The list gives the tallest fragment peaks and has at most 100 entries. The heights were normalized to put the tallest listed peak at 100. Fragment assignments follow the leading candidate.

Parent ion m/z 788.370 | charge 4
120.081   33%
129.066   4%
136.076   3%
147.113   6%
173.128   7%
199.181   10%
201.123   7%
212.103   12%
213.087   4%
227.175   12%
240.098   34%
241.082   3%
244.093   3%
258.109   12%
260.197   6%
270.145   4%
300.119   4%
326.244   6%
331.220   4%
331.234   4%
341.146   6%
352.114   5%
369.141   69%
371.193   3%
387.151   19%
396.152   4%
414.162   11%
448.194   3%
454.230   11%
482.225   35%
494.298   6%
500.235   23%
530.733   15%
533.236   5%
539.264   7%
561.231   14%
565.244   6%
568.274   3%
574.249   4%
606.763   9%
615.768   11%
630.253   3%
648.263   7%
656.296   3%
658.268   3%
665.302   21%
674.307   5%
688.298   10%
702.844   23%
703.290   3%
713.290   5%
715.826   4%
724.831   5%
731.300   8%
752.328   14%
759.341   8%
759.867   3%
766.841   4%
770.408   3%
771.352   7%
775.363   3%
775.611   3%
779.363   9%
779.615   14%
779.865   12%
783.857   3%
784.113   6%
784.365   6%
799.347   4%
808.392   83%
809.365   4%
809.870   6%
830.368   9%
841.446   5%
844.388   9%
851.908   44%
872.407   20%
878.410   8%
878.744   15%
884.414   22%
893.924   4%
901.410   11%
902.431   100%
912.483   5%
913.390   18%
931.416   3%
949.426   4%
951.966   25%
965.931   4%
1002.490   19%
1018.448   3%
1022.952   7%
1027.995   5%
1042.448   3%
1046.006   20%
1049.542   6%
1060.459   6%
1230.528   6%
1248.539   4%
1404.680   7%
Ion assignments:
| m/z | ion |
|---|---|
| 147.113 | y1 |
| 260.197 | y2 |
| 331.234 | y3 |
| 494.298 | y4 |
| 770.408 | y6 |
| 841.446 | y7 |
| 912.483 | y8 |
| 1049.542 | y9 |
| 1404.680 | y12 |
| 702.844 | y12^2+ |
| 759.867 | y13^2+ |
| 808.392 | y14^2+ |
| 539.264 | y14^3+ |
| 851.908 | y15^2+ |
| 568.274 | y15^3+ |
| 902.431 | y16^2+ |
| 951.966 | y17^2+ |
| 1002.490 | y18^2+ |
| 1046.006 | y19^2+ |
| 884.414 | y24^3+ |
| 258.109 | b2 |
| 387.151 | b3 |
| 500.235 | b4 |
| 799.347 | b7 |
| 913.390 | b8 |
| 1060.459 | b9 |
| 1248.539 | b11 |
| 893.924 | y16-NH3^2+ |
| 240.098 | b2-H2O |
| 241.082 | b2-NH3 |
| 369.141 | b3-H2O |
| 482.225 | b4-H2O |
| 1042.448 | b9-H2O |
| 1230.528 | b11-H2O |
| 771.352 | a7 |
| 784.113 | parent-NH3^4+ |
| 173.128 | TV-CO internal |
| 201.123 | TV internal |
| 212.103 | PN internal |
| 213.087 | PD internal |
| 300.119 | PDS internal |
| 341.146 | NPE internal |
| 371.193 | QEL internal |
| 396.152 | EEH internal |
| 414.162 | PDSN internal |
| 561.231 | PDSNF internal |
| 648.263 | PDSNFS internal |
| 120.081 | immonium F |
| 136.076 | immonium Y |
| 784.365 | parent-NH3^4+ isotope |
Sequence: EQELPDSNFSTVTSPNPEEHAAFEYAIK
Reliability: 99%
Explained intensity: 68% | Backbone bonds with an ion: 21 of 27 | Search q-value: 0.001 | Source protein: Phosphoglucomutase (pgcA, P18159) | Position in protein: 262-289 | Protein's organism: Bacillus subtilis | Observed mass: 3149.451 Da | Order taken from the database: E1-Q2, P5-S7, P17-E19, F23-E24

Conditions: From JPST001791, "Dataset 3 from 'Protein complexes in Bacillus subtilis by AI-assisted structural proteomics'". The sample originates from Bacillus subtilis subsp. subtilis str. 168. Cells crosslinked in suspension with DSSO, lysed; soluble proteome fractionated by protein SEC into pools; tryptic digestion; crosslinked peptides enriched by SCX and separated by peptide SEC; Orbitrap Fusion Lumos or Q Exactive HF LC-MS/MS. The sample: strain: 168; material: cells, soluble proteome; treatment: in-cell crosslinking with DSSO; extract: crosslinked peptides enriched by cation exchange and size exclusion chromatography. Proteolysis was carried out with trypsin. Measured on Orbitrap Fusion Lumos.